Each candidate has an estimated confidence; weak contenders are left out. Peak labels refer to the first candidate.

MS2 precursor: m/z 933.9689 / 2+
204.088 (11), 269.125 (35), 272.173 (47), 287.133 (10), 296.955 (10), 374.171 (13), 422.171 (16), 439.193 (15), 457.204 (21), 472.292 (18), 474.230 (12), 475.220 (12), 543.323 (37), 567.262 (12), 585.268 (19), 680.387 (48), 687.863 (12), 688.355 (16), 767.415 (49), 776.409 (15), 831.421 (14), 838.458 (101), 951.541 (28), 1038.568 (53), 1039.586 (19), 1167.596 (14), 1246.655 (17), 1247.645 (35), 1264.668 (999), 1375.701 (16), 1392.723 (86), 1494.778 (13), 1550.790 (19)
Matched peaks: 272.173 is y2, 472.292 is y4, 543.323 is y5, 680.387 is y6, 767.415 is y7, 838.458 is y8, 951.541 is y9, 1038.568 is y10, 1167.596 is y11, 1264.668 is y12, 1392.723 is y13, 1550.790 is y15, 374.171 is b4, 475.220 is b5, 1246.655 is y12-H2O, 1247.645 is y12-NH3, 1375.701 is y13-NH3, 687.863 is y13-H2O 2+, 688.355 is y13-NH3 2+, 831.421 is y16-NH3 2+, 457.204 is b5-H2O, 585.268 is b6-H2O
Leading candidate: TSQGTQPESLASHASLPR
Assignment confidence: confident, 99%
Mods: none; Formula: C77H127N25O29; Monoisotopic mass: 1865.9232 Da; Intensity explained: 91%; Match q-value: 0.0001; Source protein: Transformer-2 protein homolog beta isoform X1 (LOC113491942, A0A7E5V9M5); Position in protein: 110-127; Species: Trichoplusia ni

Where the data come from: Species listed for the study: Spodoptera frugiperda and Trichoplusia ni. The sample: strain: High Five; material: cells; extract: tryptic peptides, high pH reversed-phase prefractionated; method: MaxQuant Andromeda peak list, HCD FTMS. The proteins underwent trypsin digestion. These are deconvoluted peaks, so an ion of higher charge, the precursor included, can appear at its 1+ m/z.